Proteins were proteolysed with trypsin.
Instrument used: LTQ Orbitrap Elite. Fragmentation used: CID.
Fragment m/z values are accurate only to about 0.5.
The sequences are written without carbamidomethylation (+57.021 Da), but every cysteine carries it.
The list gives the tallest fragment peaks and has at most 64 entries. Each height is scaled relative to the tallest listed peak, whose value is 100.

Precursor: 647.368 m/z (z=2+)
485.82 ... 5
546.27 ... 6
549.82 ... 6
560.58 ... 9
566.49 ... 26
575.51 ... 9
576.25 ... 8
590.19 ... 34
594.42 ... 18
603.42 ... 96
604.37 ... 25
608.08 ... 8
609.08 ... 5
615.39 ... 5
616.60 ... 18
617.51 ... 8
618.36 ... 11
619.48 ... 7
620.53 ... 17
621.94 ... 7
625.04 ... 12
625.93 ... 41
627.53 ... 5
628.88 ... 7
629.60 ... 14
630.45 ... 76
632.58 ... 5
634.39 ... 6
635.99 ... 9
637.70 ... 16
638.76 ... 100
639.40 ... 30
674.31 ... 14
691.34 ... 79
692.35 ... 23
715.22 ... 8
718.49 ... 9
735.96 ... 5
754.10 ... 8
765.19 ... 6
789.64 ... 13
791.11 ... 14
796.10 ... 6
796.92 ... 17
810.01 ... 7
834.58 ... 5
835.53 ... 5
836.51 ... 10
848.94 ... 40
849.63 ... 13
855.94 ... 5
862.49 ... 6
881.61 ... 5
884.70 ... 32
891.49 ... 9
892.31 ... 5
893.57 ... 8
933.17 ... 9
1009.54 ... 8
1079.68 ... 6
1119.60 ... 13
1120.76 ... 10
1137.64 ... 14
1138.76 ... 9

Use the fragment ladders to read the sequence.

The neutral mass of the precursor (m/z 647.368, 2+) is 1292.721 Da.

Take water plus a proton (19.018) as the start and read the y series from the C-terminus:
y? 603.42: +584.40 = an open gap
y? 718.49: +115.07 = D
y? 881.61: +163.12 = Y
y? 1009.54: +127.93 = K/Q
y? 1137.64: +128.10 = K/Q
How far from the last y ion to MH+? 156.09 = R

The b series is read from the N-terminus and starts from a proton (1.007):
b? 576.25: +575.24 = an open gap
b? 691.34: +115.09 = D
b? 1119.60: +428.26 = an open gap
Subtracting water and the last b ion from MH+: 156.12 = R

These singly charged ions give only part of the sequence: R(K/Q)(K/Q)YD(428.26 Da)R.

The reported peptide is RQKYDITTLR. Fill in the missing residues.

428.26 = ITTL (calculated 428.263)
The whole peptide comes to 1292.720 Da, against 1292.721 measured.

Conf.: very high, 99%
Fragment ions: 603.42 [y5], 718.49 [y6], 881.61 [y7], 1009.54 [y8], 1137.64 [y9], 576.25 [b4], 691.34 [b5], 1119.60 [b9], 674.31 [b5-17], 638.76 [p-18^2+], 604.37 [y5 isotope], 692.35 [b5 isotope], 1120.76 [b9 isotope], 1138.76 [y9 isotope]